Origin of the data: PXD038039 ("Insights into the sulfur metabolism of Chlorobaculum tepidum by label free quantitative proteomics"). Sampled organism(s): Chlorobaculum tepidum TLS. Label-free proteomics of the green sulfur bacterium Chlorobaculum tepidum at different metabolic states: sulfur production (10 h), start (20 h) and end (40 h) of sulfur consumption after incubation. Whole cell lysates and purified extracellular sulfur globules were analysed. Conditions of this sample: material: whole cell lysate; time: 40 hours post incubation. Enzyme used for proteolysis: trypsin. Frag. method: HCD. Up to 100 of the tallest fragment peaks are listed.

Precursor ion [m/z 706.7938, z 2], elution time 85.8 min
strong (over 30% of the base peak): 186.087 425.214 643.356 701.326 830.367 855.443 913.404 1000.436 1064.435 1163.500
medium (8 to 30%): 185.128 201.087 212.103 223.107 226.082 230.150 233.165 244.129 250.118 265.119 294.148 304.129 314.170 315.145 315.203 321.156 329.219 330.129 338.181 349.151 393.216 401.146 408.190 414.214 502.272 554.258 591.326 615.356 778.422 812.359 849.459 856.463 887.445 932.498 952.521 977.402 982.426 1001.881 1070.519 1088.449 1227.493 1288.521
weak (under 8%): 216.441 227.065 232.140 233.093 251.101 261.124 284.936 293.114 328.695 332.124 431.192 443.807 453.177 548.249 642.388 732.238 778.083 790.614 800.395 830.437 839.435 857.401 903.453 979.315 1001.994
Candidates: {"ANYSM[+15.9949]EFESYR": "near certain"}
Monoisotopic mass: 1411.5714 Da; Share of listed intensity explained: 46%; Bonds covered: 8 of 10; Organism: Chlorobaculum tepidum
Peak labels:
mz,ion
186.09,b(2)
321.16,a(3)
332.12,b(3)-17
338.18,y(2)
349.15,b(3)
408.19,y(3)-17
425.21,y(3)
554.26,y(4)
701.33,y(5)
812.36,y(6)-18
830.37,y(6)
913.40,y(7)-64
977.40,y(7)
1000.44,y(8)-64
1064.44,y(8)
1163.50,y(9)-64
1227.49,y(9)